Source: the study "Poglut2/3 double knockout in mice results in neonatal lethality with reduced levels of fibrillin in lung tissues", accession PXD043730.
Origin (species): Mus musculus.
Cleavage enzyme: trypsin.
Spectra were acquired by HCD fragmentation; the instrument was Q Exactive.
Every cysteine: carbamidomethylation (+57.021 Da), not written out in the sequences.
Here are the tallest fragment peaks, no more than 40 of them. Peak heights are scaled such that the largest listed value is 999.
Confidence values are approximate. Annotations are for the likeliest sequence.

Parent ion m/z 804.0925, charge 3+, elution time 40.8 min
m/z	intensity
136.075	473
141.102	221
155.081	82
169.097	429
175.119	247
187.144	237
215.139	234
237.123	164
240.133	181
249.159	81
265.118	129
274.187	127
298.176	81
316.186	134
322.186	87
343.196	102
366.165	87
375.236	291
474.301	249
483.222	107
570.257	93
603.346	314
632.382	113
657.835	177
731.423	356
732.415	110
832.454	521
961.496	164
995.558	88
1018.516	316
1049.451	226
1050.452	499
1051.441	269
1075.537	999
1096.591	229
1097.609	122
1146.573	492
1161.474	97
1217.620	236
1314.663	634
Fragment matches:
immonium Y	136.075
internal PA-CO	141.102
internal PA	169.097
y1	175.119
internal TY-CO	237.123
internal PAA	240.133
internal TY	265.118
y2	274.187
internal TYT	366.165
y3	375.236
y4	474.301
internal PAAGGE	483.222
y5	603.346
b5	632.382
y13^2	657.835
y7	832.454
y8	961.496
b8	995.558
y9	1018.516
y10	1075.537
b9	1096.591
y11	1146.573
y12	1217.620
y13	1314.663
Shortlist:
1) VKQYLVTYTPAAGGETQEVTVR | 0.99
Mods: none
Formula: C107H172N28O35
Calculated mass: 2409.2540 Da
Share of listed intensity explained: 71%
Cleavages seen: 14 of 21
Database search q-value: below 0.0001
Residues the ladder does not order: V1-L5, V6-Y8, T16-Q17